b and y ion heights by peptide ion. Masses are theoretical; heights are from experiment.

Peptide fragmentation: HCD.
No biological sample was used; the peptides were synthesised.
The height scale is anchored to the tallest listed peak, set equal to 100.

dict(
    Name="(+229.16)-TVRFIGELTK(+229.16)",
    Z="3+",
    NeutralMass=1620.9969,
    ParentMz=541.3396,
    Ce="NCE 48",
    mz_array=[293.697, 331.218, 376.276, 423.774, 430.286, 452.284, 477.323, 516.806, 573.348, 586.387, 590.407, 646.400, 719.450, 733.456, 776.472, 846.540, 889.556, 903.561, 1032.604, 1036.624],
    intensity_array=[70, 84, 100, 3, 64, 10, 100, 33, 6, 9, 33, 3, 10, 21, 30, 1, 6, 3, 11, 4],
    annotation=["b3++", "b1", "y1", "b5++", "b2", "b6++", "y2", "b7++", "b8++", "b3", "y3", "y9++", "y4", "b4", "y5", "b5", "y6", "b6", "b7", "y7"]
)

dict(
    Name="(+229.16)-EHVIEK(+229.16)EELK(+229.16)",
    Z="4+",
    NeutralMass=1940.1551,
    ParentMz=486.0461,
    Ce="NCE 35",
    mz_array=[245.184, 248.639, 298.174, 354.716, 359.213, 376.276, 398.913, 419.237, 441.927, 484.941, 489.360, 496.272, 552.855, 595.340, 597.866, 617.376, 618.402, 673.918, 723.453, 726.909, 747.445],
    intensity_array=[2, 49, 34, 7, 26, 64, 14, 8, 14, 7, 25, 100, 22, 23, 2, 43, 17, 39, 3, 2, 5],
    annotation=["y2++", "b2++", "b3++", "b4++", "b1", "y1", "b6+++", "b5++", "b7+++", "b8+++", "y2", "b2", "y5++", "b3", "b6++", "y6++", "y3", "y7++", "y8++", "b8++", "y4"]
)

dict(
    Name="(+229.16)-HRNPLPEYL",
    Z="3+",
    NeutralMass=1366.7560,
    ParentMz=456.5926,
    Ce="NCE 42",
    mz_array=[132.102, 262.169, 295.165, 319.190, 367.229, 367.717, 424.259, 472.785, 537.306, 637.373, 734.426, 847.510, 1073.605],
    intensity_array=[73, 15, 10, 85, 14, 53, 100, 39, 46, 9, 6, 11, 4],
    annotation=["y1", "b2++", "y2", "b3++", "b1", "b4++", "b5++", "b6++", "b7++", "b3", "b4", "b5", "b7"]
)

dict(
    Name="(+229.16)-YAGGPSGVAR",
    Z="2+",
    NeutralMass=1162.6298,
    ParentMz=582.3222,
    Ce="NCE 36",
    mz_array=[175.119, 246.156, 393.234, 402.246, 464.271, 521.292, 578.314, 586.331, 643.352, 700.374, 762.398, 771.411, 819.420, 918.488, 989.525],
    intensity_array=[61, 6, 38, 5, 21, 17, 48, 11, 10, 39, 23, 82, 100, 39, 36],
    annotation=["y1", "y2", "b1", "y4", "b2", "b3", "b4", "y6", "y7", "y8", "b6", "y9", "b7", "b8", "b9"]
)

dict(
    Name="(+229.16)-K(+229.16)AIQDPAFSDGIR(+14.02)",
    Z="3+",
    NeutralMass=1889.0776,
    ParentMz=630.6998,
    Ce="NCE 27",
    mz_array=[189.135, 294.218, 329.736, 359.240, 386.278, 438.732, 450.308, 474.267, 507.821, 556.347, 561.299, 587.428, 591.866, 665.400, 708.367, 708.916, 766.430, 794.940, 851.482, 876.457, 991.484, 1014.635, 1119.543],
    intensity_array=[6, 2, 3, 27, 9, 2, 9, 1, 100, 1, 2, 1, 5, 3, 2, 1, 13, 2, 1, 21, 2, 1, 1],
    annotation=["y1", "b1++", "b2++", "y3", "b3++", "y8++", "b4++", "y4", "b5++", "b6++", "y5", "b1", "b7++", "b8++", "y6", "b9++", "b10++", "b11++", "b12++", "y8", "y9", "b5", "y10"]
)

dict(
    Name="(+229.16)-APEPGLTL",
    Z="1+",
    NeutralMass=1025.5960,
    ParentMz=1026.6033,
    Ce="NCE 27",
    mz_array=[301.207, 398.260, 500.308, 527.303, 624.355, 629.350, 681.377, 726.403, 794.461, 895.509],
    intensity_array=[42, 4, 75, 100, 3, 2, 8, 60, 28, 16],
    annotation=["b1", "b2", "y5", "b3", "b4", "y6", "b5", "y7", "b6", "b7"]
)

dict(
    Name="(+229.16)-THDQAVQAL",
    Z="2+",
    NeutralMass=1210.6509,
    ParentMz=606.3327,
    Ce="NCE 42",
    mz_array=[132.102, 203.139, 331.218, 356.185, 391.703, 441.227, 468.277, 583.304, 711.362, 782.399, 881.468],
    intensity_array=[8, 3, 5, 100, 54, 3, 8, 33, 16, 18, 6],
    annotation=["y1", "y2", "b1", "b4++", "b5++", "y8++", "b2", "b3", "b4", "b5", "b6"]
)

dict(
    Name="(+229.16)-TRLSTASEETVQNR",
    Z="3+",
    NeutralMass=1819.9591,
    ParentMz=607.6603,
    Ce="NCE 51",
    mz_array=[175.119, 244.163, 289.162, 300.705, 331.218, 344.221, 394.745, 417.220, 430.264, 473.780, 487.319, 516.289, 538.301, 600.403, 602.822, 617.337, 687.435, 746.379, 788.483, 859.520, 875.422, 946.552, 962.454, 1033.491, 1075.594, 1204.637, 1221.571],
    intensity_array=[100, 32, 23, 3, 28, 6, 13, 31, 14, 32, 8, 31, 54, 3, 26, 40, 3, 23, 6, 5, 9, 6, 12, 6, 12, 6, 5],
    annotation=["y1", "b2++", "y2", "b3++", "b1", "b4++", "b5++", "y3", "b6++", "b7++", "b2", "y4", "b8++", "b3", "b9++", "y5", "b4", "y6", "b5", "b6", "y7", "b7", "y8", "y9", "b8", "b9", "y11"]
)

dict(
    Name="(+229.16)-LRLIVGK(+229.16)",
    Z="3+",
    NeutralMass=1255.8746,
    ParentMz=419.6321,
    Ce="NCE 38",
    mz_array=[250.181, 266.686, 306.723, 343.254, 363.265, 376.276, 412.800, 433.297, 441.310, 457.821, 499.355, 532.366, 612.439, 645.450, 725.523, 758.534, 824.592, 881.613],
    intensity_array=[40, 2, 9, 12, 9, 12, 5, 100, 3, 3, 3, 64, 2, 11, 4, 6, 2, 2],
    annotation=["b2++", "y3++", "b3++", "b1", "b4++", "y1", "b5++", "y2", "b6++", "y6++", "b2", "y3", "b3", "y4", "b4", "y5", "b5", "b6"]
)

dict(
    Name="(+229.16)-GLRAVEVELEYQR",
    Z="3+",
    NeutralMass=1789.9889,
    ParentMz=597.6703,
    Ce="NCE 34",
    mz_array=[175.119, 278.692, 287.192, 303.178, 314.211, 363.745, 400.276, 428.266, 466.241, 477.800, 542.322, 595.283, 598.864, 663.385, 708.367, 744.917, 752.910, 808.946, 837.410, 855.525, 936.479, 1065.521, 1083.636, 1164.589, 1235.627, 1325.763],
    intensity_array=[53, 22, 2, 5, 5, 5, 5, 44, 40, 9, 62, 20, 42, 100, 25, 18, 2, 13, 20, 2, 16, 7, 4, 4, 4, 4],
    annotation=["y1", "b3++", "b1", "y2", "b4++", "b5++", "b2", "b6++", "y3", "b7++", "b8++", "y4", "b9++", "b10++", "y5", "b11++", "y12++", "b12++", "y6", "b6", "y7", "y8", "b8", "y9", "y10", "b10"]
)

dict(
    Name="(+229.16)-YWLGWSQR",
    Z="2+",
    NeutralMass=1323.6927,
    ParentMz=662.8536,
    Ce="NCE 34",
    mz_array=[175.119, 390.210, 393.234, 579.313, 633.310, 692.397, 746.394, 749.418, 932.474, 935.498, 1022.530, 1150.588],
    intensity_array=[100, 12, 75, 67, 57, 56, 40, 75, 94, 56, 32, 25],
    annotation=["y1", "y3", "b1", "b2", "y5", "b3", "y6", "b4", "y7", "b5", "b6", "b7"]
)